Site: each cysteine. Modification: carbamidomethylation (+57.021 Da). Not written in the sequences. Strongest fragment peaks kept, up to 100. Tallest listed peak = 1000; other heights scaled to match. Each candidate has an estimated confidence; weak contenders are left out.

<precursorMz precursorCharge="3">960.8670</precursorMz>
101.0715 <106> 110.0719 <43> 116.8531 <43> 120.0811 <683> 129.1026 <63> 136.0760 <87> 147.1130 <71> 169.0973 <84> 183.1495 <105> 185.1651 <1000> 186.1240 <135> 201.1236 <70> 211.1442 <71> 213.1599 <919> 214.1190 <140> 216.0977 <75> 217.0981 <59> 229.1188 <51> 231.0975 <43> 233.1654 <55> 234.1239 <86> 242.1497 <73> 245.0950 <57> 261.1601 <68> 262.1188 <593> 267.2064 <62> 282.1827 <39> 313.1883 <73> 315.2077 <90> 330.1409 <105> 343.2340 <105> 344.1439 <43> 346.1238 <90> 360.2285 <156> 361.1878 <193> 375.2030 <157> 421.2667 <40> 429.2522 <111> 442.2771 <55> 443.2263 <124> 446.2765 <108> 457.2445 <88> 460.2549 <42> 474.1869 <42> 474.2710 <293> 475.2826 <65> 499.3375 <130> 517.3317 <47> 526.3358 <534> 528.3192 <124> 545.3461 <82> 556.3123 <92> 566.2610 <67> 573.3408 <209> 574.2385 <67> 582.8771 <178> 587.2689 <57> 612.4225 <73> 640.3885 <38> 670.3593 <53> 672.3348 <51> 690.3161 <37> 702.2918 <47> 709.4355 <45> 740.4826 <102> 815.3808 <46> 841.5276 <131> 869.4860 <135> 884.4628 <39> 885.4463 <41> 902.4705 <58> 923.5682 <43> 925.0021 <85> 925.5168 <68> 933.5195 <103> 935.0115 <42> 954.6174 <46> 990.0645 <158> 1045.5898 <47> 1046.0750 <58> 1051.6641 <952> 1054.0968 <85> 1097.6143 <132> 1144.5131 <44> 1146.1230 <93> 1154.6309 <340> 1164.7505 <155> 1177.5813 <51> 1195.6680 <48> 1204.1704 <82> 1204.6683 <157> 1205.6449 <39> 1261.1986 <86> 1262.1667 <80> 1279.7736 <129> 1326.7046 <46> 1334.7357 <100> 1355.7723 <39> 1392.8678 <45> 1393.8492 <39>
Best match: VLFNVNSQLQTEDIDIPLTQIRPVK, 0.99
Modifications: none; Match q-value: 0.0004; Source protein: F-ATPase gamma subunit (Mp_5g19870, A0AAF6BK76); Residues: 112-136; Neutral mass: 2879.579 Da
Ions assigned: a2 185.1651, y9 1051.6641, b2 213.1599, imm(F) 120.0811, internal-FN 262.1188, y9++ 526.3358, y20++ 1154.6309, b4 474.2710, b5 573.3408, internal-FNV 361.1878, y10++ 582.8771, y17++ 990.0645, y21++ isotope 1204.6683, internal-LFN 375.2030, b3 360.2285, y10 1164.7505, internal-NV 214.1190, y15++ 869.4860, internal-NV-CO 186.1240, y19++ 1097.6143, y7 841.5276, y4 499.3375, y11 1279.7736, internal-NSQL 443.2263, a4 446.2765, imm(Q) 101.0715, internal-IP-CO 183.1495, y3 343.2340, internal-NSQ 330.1409, y16++ 933.5195, y6 740.4826, y23++ 1334.7357, y20-NH3++ 1146.1230, b5-NH3 556.3123, internal-TED 346.1238, b4-NH3 457.2445, internal-FN-CO 234.1239, y22++ 1261.1986, y16-NH3++ 925.0021, y18++ 1054.0968, y21++ 1204.1704, a5 545.3461, internal-SQ 216.0977, y5 612.4225, internal-QL 242.1497, y1 147.1130, internal-IP 211.1442, internal-DI-CO 201.1236, internal-LF 261.1601, y1-H2O 129.1026, b8 902.4705, internal-LF-CO 233.1654, b6-NH3 670.3593, internal-DI 229.1188, y21-NH3++ 1195.6680, y18-NH3++ 1045.5898, y9-H2O++ 517.3317, y8 954.6174, internal-PLTQIR 709.4355, y12 1392.8678, internal-TE 231.0975, internal-DID 344.1439, internal-QTED 474.1869, b8-NH3 885.4463, y7++ 421.2667, b8-H2O 884.4628, y11++ 640.3885

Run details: Derived from Marchantia polymorpha. Enzyme: trypsin. Data were collected with HCD fragmentation on Q Exactive.